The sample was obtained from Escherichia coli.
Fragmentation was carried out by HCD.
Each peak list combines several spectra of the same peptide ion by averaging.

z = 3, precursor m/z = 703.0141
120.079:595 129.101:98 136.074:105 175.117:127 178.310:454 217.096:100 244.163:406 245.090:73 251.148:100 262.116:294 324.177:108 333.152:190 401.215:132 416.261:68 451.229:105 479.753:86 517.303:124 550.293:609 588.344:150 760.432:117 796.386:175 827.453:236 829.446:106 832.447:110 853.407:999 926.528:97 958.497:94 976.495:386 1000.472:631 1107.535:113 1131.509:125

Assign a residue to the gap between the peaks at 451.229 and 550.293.
Subtraction gives 99.064, which matches the residue mass of valine (V) (99.068).

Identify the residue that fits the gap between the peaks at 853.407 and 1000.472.
The residue matching the gap of 147.065 is phenylalanine (F), residue mass 147.068.

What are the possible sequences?
IHAEVPLSEMFGY[Nitro]ATQLR (confidence 99%)

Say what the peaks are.
120.079 -> Imm-F, 136.074 -> Imm-Y, 175.117 -> y1, 251.148 -> b2, 324.177 -> b6++, 416.261 -> y3, 451.229 -> b4, 479.753 -> b9-H2O++, 517.303 -> y4, 550.293 -> b5, 588.344 -> y5, 760.432 -> b7, 796.386 -> y6, 829.446 -> b8-H2O, 853.407 -> y7, 958.497 -> b9-H2O, 976.495 -> b9, 1000.472 -> y8, 1107.535 -> b10, 1131.509 -> y9

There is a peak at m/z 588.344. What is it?
m/z 588.344 corresponds to y5, i.e. the last 5 residues (ATQLR), charge 1+.